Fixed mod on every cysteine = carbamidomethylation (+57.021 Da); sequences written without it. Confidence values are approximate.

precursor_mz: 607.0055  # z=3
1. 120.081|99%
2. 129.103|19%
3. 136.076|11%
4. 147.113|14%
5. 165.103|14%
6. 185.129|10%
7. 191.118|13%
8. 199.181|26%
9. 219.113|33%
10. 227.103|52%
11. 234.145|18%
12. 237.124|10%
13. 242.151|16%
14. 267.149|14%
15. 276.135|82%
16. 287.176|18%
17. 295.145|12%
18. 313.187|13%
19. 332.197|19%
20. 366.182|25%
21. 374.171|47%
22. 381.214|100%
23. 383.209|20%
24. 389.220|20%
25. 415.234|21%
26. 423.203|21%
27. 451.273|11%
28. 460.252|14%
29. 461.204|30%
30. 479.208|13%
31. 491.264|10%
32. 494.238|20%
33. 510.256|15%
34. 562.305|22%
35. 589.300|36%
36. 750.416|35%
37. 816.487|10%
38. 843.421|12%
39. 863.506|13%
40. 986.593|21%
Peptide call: EVELPGAFILGAGAISFK
Probability: 0.90
Modifications: none; Formula: C86H135N19O24; Precursor error: +1.1 ppm; Explained intensity: 44%; Cleavages seen: 5 of 17; Protein's organism: Danio rerio; Measured neutral mass: 1817.995 Da; Order not shown by the fragments: E1-F8, G11-I15, S16-F17
Fragment assignments:
1. 120.081|99% <Imm-F>
2. 129.103|19% <y1-H2O>
3. 136.076|11% <?>
4. 147.113|14% <y1>
5. 165.103|14% <?>
6. 185.129|10% <?>
7. 191.118|13% <?>
8. 199.181|26% <?>
9. 219.113|33% <?>
10. 227.103|52% <?>
11. 234.145|18% <?>
12. 237.124|10% <?>
13. 242.151|16% <internal-LGA>
14. 267.149|14% <?>
15. 276.135|82% <internal-GAF>
16. 287.176|18% <?>
17. 295.145|12% <?>
18. 313.187|13% <internal-AGAI>
19. 332.197|19% <internal-AFI>
20. 366.182|25% <?>
21. 374.171|47% <?>
22. 381.214|100% <y3>
23. 383.209|20% <?>
24. 389.220|20% <internal-GAFI>
25. 415.234|21% <?>
26. 423.203|21% <?>
27. 451.273|11% <?>
28. 460.252|14% <?>
29. 461.204|30% <?>
30. 479.208|13% <?>
31. 491.264|10% <?>
32. 494.238|20% <?>
33. 510.256|15% <?>
34. 562.305|22% <?>
35. 589.300|36% <?>
36. 750.416|35% <y8>
37. 816.487|10% <?>
38. 843.421|12% <b8>
39. 863.506|13% <y9>
40. 986.593|21% <?>

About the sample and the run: The biological source of the sample is Danio rerio. The sample: material: gastrointestinal tract. Protease used: trypsin. Instrument and fragmentation method: Q Exactive HF, HCD.